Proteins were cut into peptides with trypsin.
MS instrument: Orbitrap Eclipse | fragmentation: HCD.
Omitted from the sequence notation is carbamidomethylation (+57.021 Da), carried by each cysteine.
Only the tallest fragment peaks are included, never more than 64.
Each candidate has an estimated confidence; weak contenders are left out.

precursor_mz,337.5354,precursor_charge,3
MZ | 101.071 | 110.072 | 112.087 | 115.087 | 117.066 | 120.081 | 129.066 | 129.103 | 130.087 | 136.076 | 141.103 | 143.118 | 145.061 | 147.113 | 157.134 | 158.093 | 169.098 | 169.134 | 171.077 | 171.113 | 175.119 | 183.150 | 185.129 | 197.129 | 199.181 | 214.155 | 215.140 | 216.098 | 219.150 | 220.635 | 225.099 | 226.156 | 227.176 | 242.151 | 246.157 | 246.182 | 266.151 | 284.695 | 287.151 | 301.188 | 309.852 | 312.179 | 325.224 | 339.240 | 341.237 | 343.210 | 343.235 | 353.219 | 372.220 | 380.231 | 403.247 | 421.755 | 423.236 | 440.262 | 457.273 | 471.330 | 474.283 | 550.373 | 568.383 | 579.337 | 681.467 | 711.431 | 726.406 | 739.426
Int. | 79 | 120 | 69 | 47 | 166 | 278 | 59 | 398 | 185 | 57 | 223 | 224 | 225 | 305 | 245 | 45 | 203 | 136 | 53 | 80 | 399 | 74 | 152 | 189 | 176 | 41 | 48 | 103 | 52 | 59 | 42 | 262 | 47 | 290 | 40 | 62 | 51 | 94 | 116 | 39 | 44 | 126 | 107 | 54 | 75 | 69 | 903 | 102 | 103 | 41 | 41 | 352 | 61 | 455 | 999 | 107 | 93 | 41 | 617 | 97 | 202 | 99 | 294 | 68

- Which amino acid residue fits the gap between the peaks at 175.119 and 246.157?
  gap=71.038; residue=alanine (A); residue mass=71.037

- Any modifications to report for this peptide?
  No modifications to list.

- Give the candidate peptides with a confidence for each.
  PAVFRPPAR (0.99)

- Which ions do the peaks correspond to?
  - Imm-R-NH3, 112.087
- Imm-F, 120.081
- a2, 141.103
- y1-NH3, 158.093
- b2, 169.098
- y1, 175.119
- y4++, 220.635
- y2, 246.157
- int(PPA), 266.151
- y3, 343.210
- y6++, 372.220
- int(VFR), 403.247
- y7++, 421.755
- y4-NH3, 423.236
- y4, 440.262
- y8++, 457.273
- int(AVFR), 474.283
- y5-NH3, 579.337
- y6-NH3, 726.406

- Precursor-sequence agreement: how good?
  Calculated m/z: 337.5347; error: +2.2 ppm.

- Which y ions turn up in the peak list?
  y1, y2, y3, y4, y6, y7 and y8.